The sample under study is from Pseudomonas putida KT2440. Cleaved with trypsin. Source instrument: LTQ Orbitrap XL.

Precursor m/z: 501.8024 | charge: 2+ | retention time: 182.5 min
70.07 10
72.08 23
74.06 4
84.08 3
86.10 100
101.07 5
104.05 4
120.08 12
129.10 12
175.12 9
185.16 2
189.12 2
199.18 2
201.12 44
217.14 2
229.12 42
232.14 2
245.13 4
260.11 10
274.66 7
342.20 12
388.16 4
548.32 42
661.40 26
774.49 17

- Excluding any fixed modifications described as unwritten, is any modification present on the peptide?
  No, there is none to report.

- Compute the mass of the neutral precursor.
  1001.590 Da. Working: subtract the proton mass 1.00728 from the m/z, then multiply by 2.

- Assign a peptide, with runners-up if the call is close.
  DLILPLYR (probable)

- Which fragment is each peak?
  - imm L/I, 86.10
- a2, 201.12
- b2, 229.12
- y4, 548.32
- y5, 661.40
- y6, 774.49
- b3, 342.20
- imm P, 70.07
- y1, 175.12
- y4(2+), 274.66

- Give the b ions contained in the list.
  b2 and b3.